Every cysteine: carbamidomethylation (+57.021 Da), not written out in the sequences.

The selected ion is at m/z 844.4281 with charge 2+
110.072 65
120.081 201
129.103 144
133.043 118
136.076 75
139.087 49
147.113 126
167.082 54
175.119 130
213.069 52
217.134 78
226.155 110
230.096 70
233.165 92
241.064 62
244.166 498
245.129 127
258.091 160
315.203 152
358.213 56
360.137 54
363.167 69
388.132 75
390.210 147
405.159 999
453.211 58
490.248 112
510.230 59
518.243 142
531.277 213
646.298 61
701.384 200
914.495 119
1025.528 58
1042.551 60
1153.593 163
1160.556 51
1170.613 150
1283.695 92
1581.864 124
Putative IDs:
1. CPFIQQNVGISEAPK 99%
Molecular formula: C74H118N20O23S
Theoretical neutral mass: 1686.8399 Da
Error: +1.0 ppm
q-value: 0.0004
Protein's organism: Spodoptera frugiperda
Stretches of unproven order: C1-P2, N7-V8, G9-I10, S11-E12
Fragment ions:
- y1, 147.113
- y2, 244.166
- y3, 315.203
- y5, 531.277
- y7, 701.384
- y9, 914.495
- y10, 1042.551
- y11, 1170.613
- y12, 1283.695
- b2, 258.091
- b3, 405.159
- b4, 518.243
- b5, 646.298
- y1-H2O, 129.103
- y2-H2O, 226.155
- y10-NH3, 1025.528
- y11-NH3, 1153.593
- a1, 133.043
- a2, 230.096
- a4, 490.248
- int. PF-CO, 217.134
- int. PF, 245.129
- int. PFI, 358.213
- F immonium, 120.081

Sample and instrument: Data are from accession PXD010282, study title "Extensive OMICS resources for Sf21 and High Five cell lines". The study covers Spodoptera frugiperda and Trichoplusia ni. Recorded for this sample: strain: Sf21; material: cells; extract: tryptic peptides, high pH reversed-phase prefractionated; method: MaxQuant Andromeda peak list, HCD FTMS. Enzyme used for proteolysis: trypsin. Peaks come from MaxQuant's processed lists, in which most multiply charged fragments are given as 1+.